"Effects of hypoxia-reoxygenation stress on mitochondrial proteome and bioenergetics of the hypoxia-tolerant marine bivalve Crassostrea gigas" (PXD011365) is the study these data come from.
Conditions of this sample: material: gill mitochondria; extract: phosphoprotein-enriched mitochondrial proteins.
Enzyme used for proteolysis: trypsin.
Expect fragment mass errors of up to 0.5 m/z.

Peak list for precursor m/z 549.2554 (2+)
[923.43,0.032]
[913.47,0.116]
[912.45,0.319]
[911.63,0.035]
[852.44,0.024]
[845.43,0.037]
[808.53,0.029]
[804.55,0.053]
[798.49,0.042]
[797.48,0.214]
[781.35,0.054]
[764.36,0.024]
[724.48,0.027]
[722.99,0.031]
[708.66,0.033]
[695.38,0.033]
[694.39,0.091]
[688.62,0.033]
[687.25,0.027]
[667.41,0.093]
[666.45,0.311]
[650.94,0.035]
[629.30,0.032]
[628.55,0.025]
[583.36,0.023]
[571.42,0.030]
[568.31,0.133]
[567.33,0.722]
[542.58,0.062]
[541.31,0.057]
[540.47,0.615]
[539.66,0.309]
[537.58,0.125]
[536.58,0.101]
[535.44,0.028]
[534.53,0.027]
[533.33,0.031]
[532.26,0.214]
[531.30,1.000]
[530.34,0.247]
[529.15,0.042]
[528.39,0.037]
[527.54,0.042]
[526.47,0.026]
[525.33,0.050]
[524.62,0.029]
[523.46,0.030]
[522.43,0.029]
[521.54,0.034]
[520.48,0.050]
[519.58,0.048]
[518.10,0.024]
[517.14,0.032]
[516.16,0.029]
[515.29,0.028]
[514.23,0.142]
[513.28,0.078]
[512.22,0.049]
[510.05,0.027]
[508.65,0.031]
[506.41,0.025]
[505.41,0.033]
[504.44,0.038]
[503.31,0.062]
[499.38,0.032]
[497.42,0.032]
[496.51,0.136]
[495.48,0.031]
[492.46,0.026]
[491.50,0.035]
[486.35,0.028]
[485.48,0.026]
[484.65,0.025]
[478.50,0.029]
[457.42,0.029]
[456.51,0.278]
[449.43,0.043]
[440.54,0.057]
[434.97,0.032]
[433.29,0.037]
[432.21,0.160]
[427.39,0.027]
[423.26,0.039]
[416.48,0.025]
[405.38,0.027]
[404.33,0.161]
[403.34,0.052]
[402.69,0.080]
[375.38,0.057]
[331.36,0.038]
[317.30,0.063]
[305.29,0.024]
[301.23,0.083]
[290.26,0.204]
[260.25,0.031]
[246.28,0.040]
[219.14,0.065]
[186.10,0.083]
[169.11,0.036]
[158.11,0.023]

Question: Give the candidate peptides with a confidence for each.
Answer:
1. NADMVYSAAR (high)

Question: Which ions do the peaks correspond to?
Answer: 531.30 b5, 567.33 y5, 540.47 prec-H2O++, 912.45 y8, 666.45 y6, 532.26 b5 isotope, 797.48 y7, 404.33 y4, 432.21 b4, 514.23 b5-NH3, 568.31 y5 isotope, 913.47 y8 isotope, 667.41 y6 isotope, 694.39 b6, 301.23 b3, 186.10 b2, 513.28 b5-H2O, 317.30 y3, 781.35 b7, 798.49 y7 isotope, 246.28 y2, 433.29 b4 isotope, 169.11 b2-NH3, 695.38 b6 isotope, 923.43 b9, 515.29 b5-NH3 isotope, 405.38 y4 isotope, 764.36 b7-NH3, 852.44 b8